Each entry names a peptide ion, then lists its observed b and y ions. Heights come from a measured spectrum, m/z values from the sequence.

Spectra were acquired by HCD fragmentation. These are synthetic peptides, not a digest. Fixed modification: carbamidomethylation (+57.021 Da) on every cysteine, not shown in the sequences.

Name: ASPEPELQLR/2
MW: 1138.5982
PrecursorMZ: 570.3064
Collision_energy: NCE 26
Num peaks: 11
159.076 3 b2
378.224 18 y6^2+
385.172 5 b4
416.262 1 y3
491.272 100 y8^2+
529.346 2 y4
534.788 6 y9^2+
658.388 1 y5
755.441 67 y6
884.484 4 y7
981.536 8 y8

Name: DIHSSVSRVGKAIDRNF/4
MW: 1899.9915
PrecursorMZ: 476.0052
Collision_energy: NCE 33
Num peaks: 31
166.086 93 y1
229.118 11 b2
280.129 2 y2
332.674 8 y5^2+
366.177 28 b3
368.193 4 y6^2+
413.226 7 b12^3+
421.570 2 y11^3+
432.240 4 y7^2+
436.230 24 y3
441.725 4 b8^2+
450.921 4 b13^3+
453.209 5 b4
454.593 5 y12^3+
460.751 10 y8^2+
483.604 12 y13^3+
510.285 4 y9^2+
512.615 50 y14^3+
519.770 5 b10^2+
540.241 2 b5
551.257 80 y4
558.301 100 y15^3+
583.817 11 b11^2+
588.336 6 y10^2+
619.336 10 b12^2+
631.852 20 y11^2+
664.341 27 y5
681.386 16 y12^2+
724.902 20 y13^2+
735.378 15 y6
768.418 35 y14^2+

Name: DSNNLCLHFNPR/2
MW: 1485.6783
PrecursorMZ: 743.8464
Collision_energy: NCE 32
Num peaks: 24
175.119 14 y1
203.066 9 b2
272.172 55 y2
317.109 7 b3
386.215 39 y3
431.152 33 b4
528.774 13 y8^2+
533.283 60 y4
544.236 26 b5
585.795 14 y9^2+
642.817 11 y10^2+
670.342 90 y5
686.333 17 y11^2+
704.267 5 b6
783.426 58 y6
817.351 3 b7
943.457 100 y7
954.410 16 b8
1056.541 28 y8
1101.478 6 b9
1170.584 13 y9
1215.521 10 b10
1284.627 4 y10
1312.574 2 b11

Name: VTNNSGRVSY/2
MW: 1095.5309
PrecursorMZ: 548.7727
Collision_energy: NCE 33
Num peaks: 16
182.081 21 y1
201.123 29 b2
269.113 15 y2
315.166 2 b3
365.186 2 b7^2+
429.209 3 b4
499.239 4 y9^2+
524.283 3 y4
581.304 34 y5
668.336 49 y6
729.364 9 b7
782.379 58 y7
828.432 4 b8
896.422 100 y8
915.464 4 b9
997.470 40 y9